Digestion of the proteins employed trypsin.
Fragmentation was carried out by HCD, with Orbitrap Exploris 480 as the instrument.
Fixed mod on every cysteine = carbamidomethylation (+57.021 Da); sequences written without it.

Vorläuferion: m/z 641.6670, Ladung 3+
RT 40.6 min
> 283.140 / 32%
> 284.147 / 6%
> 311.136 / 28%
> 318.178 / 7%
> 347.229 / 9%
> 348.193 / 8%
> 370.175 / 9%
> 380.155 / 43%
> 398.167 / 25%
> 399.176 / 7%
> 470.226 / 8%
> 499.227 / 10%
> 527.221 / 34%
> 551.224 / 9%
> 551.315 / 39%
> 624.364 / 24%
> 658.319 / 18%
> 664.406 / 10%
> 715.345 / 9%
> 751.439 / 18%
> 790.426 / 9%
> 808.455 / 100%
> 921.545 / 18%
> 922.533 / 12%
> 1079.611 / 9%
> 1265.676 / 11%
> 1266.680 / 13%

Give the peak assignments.
m/z 347.229: y3
m/z 551.315: y5
m/z 664.406: y6
m/z 751.439: y7
m/z 808.455: y8
m/z 921.545: y9
m/z 1079.611: y11
m/z 1265.676: y13
m/z 311.136: b4
m/z 398.167: b5
m/z 658.319: b7
m/z 715.345: b8
m/z 380.155: b5-H2O
m/z 527.221: b6-H2O
m/z 283.140: a4
m/z 370.175: a5
m/z 348.193: int(SFL)
m/z 1266.680: y13 iso1

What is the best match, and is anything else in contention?
#1 [Gln->pyro-Glu]-QGAASFLGEGTLGSLGFLSK (confidence 99%)

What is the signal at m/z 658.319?
Ion: b7. m/z: 658.319. Corresponds to the first 7 residues (QGAASFL), charge 1+.